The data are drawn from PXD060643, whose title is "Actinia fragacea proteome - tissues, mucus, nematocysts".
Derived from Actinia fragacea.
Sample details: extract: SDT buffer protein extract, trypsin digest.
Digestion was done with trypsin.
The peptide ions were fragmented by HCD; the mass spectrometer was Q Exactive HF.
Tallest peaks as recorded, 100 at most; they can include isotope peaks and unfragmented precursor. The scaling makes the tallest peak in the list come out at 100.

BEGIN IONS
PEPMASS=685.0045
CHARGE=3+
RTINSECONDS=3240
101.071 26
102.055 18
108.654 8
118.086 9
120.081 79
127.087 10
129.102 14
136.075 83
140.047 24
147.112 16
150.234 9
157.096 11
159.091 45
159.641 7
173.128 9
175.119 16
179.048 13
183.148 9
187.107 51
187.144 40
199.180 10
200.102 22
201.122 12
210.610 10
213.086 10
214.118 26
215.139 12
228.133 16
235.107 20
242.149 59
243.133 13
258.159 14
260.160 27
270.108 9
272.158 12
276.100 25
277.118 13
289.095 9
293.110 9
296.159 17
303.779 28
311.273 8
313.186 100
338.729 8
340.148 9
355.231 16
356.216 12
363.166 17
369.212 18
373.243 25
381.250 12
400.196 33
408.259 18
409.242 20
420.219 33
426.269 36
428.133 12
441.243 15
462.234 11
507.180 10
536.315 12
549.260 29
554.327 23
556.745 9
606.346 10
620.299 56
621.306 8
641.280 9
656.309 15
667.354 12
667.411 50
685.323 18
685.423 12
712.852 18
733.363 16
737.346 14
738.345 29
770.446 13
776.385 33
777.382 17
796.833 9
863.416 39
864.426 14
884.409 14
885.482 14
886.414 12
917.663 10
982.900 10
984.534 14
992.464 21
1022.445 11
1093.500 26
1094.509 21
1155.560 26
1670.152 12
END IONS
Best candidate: VNWVAYQVTESGVAEGSTR
Certainty: confident, 99%
Mods: none
Formula: C89H137N25O31
Precursor error: +0.2 ppm
Intensity explained: 32%
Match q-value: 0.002
Precursor neutral mass: 2051.992 Da
Order not shown by the fragments: V1-N2, V4-Y6, Q7-V8, G12-V13, G16-T18
Peaks accounted for: 101.071 = Imm-Q, 102.055 = Imm-E, 136.075 = Imm-Y, 159.091 = Imm-W, 175.119 = y1, 210.610 = y4²⁺, 214.118 = b2, 228.133 = int. GVA, 258.159 = y2-H2O, 363.166 = int. AYQ, 400.196 = b3, 420.219 = y4, 462.234 = int. VAYQ, 549.260 = y5, 620.299 = y6, 621.306 = y6+i, 733.363 = b6, 776.385 = y8, 777.382 = y8+i, 863.416 = y9, 864.426 = y9+i, 992.464 = y10, 1093.500 = y11, 1094.509 = y11+i